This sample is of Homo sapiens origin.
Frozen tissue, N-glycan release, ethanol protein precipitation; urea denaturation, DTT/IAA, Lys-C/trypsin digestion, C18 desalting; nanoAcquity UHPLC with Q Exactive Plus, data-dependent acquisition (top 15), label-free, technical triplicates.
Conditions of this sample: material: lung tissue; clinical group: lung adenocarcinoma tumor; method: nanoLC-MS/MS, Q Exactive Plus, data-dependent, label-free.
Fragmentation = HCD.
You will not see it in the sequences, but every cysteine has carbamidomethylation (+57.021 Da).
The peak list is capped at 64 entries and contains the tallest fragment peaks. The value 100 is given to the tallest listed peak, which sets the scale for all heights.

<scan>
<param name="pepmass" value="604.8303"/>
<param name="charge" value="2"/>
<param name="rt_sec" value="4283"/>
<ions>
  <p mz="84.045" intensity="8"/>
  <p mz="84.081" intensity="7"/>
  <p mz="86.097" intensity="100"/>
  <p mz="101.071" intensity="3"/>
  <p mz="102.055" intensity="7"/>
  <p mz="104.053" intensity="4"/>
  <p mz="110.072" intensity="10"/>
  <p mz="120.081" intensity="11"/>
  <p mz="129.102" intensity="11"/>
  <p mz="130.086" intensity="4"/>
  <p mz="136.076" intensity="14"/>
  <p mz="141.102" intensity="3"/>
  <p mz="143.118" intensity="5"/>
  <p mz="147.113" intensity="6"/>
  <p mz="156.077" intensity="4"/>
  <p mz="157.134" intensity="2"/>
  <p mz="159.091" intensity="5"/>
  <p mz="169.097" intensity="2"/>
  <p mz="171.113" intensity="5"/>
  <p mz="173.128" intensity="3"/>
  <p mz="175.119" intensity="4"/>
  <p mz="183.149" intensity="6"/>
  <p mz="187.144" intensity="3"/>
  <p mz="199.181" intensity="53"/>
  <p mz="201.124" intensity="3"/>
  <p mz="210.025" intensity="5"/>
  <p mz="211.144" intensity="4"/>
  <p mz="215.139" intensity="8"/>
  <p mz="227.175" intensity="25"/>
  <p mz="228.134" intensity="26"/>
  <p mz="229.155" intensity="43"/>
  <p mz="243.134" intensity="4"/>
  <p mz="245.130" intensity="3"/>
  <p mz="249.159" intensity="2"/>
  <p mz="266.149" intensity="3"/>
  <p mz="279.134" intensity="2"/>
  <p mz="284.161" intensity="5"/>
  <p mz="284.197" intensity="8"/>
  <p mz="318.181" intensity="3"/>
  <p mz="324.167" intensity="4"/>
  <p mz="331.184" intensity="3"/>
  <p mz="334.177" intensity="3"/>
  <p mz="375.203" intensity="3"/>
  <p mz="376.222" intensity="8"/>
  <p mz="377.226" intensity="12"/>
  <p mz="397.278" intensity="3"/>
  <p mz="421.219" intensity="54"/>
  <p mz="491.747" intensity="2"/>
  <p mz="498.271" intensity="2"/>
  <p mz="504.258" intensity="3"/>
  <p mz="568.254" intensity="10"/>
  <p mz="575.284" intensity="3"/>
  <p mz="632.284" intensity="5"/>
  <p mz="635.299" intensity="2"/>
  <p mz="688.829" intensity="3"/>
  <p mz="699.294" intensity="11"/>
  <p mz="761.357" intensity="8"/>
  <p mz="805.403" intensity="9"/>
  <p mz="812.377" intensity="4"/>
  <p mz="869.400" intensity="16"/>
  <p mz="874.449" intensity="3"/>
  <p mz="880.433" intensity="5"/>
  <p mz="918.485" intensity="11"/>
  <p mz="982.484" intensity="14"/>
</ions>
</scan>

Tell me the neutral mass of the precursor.
Evaluating 2 × (m/z − 1.00728) gives 1207.646 Da.

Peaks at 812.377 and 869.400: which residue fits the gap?
Subtraction gives 57.023, which matches the residue mass of glycine (G) (57.021).

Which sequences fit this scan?
LILGLMM[+15.9949]PPAH
Match probability: 95%
Other contenders: nothing close

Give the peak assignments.
- imm. L/I, 86.10
- imm. M, 104.05
- imm. H, 110.07
- int(PA-CO), 141.10
- int(LG-CO), 143.12
- y1, 156.08
- int(PA), 169.10
- int(LG), 171.11
- a2, 199.18
- b2, 227.18
- int(LM), 245.13
- int(PPA), 266.15
- int(ILG), 284.20
- y3, 324.17
- b4, 397.28
- y4, 421.22
- y9 2+, 491.75
- y5-CH4SO, 504.26
- y5, 568.25
- y6-CH4SO, 635.30
- y6, 699.29
- y8-CH4SO, 805.40
- y7, 812.38
- y8, 869.40
- y9-CH4SO, 918.49
- y9, 982.48

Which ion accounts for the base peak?
The peak at m/z 86.097 is the ion imm. L/I, which here means the immonium ion of leucine or isoleucine.

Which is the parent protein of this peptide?
Annexin A6 (ANXA6, P08133), residues 428 to 438.

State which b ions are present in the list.
b2 and b4.

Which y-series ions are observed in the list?
y1, y3, y4, y5, y6, y7, y8 and y9.